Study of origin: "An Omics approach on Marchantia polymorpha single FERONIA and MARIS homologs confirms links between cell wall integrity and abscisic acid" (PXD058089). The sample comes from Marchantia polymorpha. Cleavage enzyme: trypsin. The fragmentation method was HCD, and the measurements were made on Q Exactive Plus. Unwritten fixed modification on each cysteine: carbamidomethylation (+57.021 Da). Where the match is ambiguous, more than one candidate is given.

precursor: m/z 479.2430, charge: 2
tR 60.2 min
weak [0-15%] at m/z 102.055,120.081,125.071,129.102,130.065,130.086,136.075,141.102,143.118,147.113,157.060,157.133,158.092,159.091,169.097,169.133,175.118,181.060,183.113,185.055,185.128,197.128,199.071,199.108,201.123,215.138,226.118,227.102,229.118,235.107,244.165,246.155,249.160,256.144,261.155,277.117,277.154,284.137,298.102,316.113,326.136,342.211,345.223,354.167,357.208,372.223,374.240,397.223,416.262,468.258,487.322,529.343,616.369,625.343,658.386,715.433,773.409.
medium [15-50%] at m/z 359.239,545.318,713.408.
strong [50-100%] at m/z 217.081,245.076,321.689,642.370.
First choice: DEAPWLAR (confident)
PTMs: none
Elemental formula: C43H64N12O13
Theoretical neutral mass: 956.4716 Da
Explained intensity: 78%
Cleavages seen: 6 of 7
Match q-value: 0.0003
Stretches of unproven order: D1-E2
Interpreted peaks:
ion	m/z
y1	175.12
y2	246.16
y3	359.24
y4	545.32
y5	642.37
y5++	321.69
y6	713.41
y6++	357.21
b2	245.08
b3	316.11
y1-NH3	158.09
y3-NH3	342.21
y5-NH3	625.34
b3-H2O	298.10
a2	217.08
int(AP-CO)	141.10
int(LA-CO)	157.13
int(AP)	169.10
int(LA)	185.13
int(PW-CO)	256.14
int(PW)	284.14
int(PWL)	397.22
int(APWL)	468.26
imm. E	102.06
imm. W	159.09